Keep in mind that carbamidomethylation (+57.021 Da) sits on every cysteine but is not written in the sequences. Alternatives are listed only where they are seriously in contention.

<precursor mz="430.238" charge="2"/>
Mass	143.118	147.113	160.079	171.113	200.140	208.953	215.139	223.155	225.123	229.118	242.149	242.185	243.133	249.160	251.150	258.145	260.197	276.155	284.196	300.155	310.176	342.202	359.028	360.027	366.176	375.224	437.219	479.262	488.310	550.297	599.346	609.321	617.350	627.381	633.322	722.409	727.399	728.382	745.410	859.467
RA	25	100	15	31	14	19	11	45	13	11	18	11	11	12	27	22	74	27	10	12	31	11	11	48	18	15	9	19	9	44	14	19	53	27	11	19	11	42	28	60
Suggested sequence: HIDLAYK - confident
Modified residues: none
Theoretical neutral mass: 858.4600 Da
Intensity explained: 40%
Bonds covered: 6 of 6
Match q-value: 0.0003
Neutral mass: 858.461 Da
Matched peaks:
ion	m/z
y1	147.113
y2	310.176
y5	609.321
y6	722.409
b2	251.150
b3	366.176
b4	479.262
b5	550.297
a2	223.155
prec	859.467
int DLA	300.155
int IDL	342.202

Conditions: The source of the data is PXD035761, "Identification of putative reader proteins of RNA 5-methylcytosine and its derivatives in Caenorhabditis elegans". Organism(s): Caenorhabditis elegans. The sample: material: whole worm lysate, RNA bait pulldown; time: gravid adult; medium: NGM plates with E. coli HB101. The proteins underwent trypsin digestion. The data come from Q Exactive. Note that fragments of known charge are reported as if singly charged.